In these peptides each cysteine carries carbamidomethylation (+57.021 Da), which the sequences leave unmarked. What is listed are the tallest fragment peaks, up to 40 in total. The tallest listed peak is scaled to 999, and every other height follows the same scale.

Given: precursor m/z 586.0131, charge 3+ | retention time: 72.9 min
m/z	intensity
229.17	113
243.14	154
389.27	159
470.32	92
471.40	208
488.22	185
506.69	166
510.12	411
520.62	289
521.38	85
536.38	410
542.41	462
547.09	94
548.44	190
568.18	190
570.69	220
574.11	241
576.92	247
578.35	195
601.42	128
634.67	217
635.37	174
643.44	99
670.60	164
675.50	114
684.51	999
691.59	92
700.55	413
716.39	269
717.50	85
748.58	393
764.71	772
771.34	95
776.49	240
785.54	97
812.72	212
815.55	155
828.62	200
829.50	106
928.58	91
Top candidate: VEKGTQGKIVDLVKEL
ID confidence: 99%
Modified residues: none | Precursor mass error: +1.9 ppm | Share of listed intensity explained: 63% | Cleavages seen: 11 of 15 | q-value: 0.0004 | Source protein: Alpha-1-antitrypsin (SERPINA1, P01009) | Organism: Homo sapiens | Measured neutral mass: 1755.017 Da | Order taken from the database: V1-E2, G4-Q6, G7-K8
Annotated peaks:
229.17	113	b2
243.14	154	y2-H2O
389.27	159	y3
470.32	92	y4-H2O
471.40	208	b9^2 or y4-NH3
488.22	185	y4
506.69	166	unassigned
510.12	411	y14^3
520.62	289	unassigned
521.38	85	unassigned
536.38	410	unassigned
542.41	462	b15^3
547.09	94	unassigned
548.44	190	unassigned
568.18	190	unassigned
570.69	220	unassigned
574.11	241	unassigned
576.92	247	unassigned
578.35	195	b11^2
601.42	128	y5
634.67	217	unassigned
635.37	174	unassigned
643.44	99	b6
670.60	164	unassigned
675.50	114	b13-H2O^2
684.51	999	b13^2
691.59	92	unassigned
700.55	413	y13^2
716.39	269	y6
717.50	85	y6 13C
748.58	393	b14^2
764.71	772	y14^2
771.34	95	unassigned
776.49	240	unassigned
785.54	97	unassigned
812.72	212	unassigned
815.55	155	y7
828.62	200	b8
829.50	106	b8 13C
928.58	91	y8

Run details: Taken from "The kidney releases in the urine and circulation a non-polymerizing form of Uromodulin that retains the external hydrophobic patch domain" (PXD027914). The sample was obtained from Homo sapiens. Sample details: method: Orbitrap Fusion Lumos, chymotrypsin digest, CID. Enzyme used for proteolysis: chymotrypsin. Fragmentation type: CID. MS2 resolution: low (0.5 m/z tolerance).